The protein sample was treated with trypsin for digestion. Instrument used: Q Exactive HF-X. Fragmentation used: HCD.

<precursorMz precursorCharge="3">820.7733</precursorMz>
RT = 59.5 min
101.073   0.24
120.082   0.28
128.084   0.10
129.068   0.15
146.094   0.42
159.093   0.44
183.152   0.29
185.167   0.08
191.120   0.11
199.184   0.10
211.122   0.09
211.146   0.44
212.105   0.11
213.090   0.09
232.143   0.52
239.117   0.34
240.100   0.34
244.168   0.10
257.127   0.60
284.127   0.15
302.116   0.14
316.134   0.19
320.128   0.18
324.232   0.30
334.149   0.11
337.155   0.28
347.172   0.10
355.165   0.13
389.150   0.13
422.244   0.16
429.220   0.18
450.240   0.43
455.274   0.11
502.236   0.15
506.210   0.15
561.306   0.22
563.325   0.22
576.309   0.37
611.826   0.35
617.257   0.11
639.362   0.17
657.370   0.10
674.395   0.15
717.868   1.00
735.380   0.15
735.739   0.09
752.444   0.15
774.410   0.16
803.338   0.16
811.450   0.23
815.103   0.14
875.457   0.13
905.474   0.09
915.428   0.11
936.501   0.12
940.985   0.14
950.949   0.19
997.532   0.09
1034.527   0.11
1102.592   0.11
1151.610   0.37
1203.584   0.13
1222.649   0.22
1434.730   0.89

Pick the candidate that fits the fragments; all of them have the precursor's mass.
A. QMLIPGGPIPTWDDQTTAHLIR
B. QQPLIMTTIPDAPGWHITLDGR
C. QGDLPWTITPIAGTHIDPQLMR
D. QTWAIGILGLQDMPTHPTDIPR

B - QQPLIMTTIPDAPGWHITLDGR. Counting the matched b and y ions gives 0 for A, 17 for B, 1 for C and 1 for D.

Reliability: very high, 99%
Peak annotations: y13²⁺ (717.868), y13 (1434.730), b2 (257.127), y2 (232.143), immonium W (159.093), int PL (211.146), b4-NH3 (450.240), y10²⁺ (576.309), y10 (1151.610), y11²⁺ (611.826), b2-NH3 (240.100), b2-H2O (239.117), int PLI (324.232), int PL-CO (183.152), b3-NH3 (337.155), a1 (101.073), y7 (811.450), b5-NH3 (563.325), y5 (561.306), y11 (1222.649), int MTT-H2O (316.134), y14²⁺ (774.410), y6 (674.395), int PDA (284.127), parent-NH3³⁺ (815.103), y17²⁺ (940.985), y16²⁺ (875.457), int PLIM (455.274), int MTT (334.149), y20²⁺ (1102.592), y3 (347.172), y6-NH3 (657.370), y8 (997.532), int PD (213.090)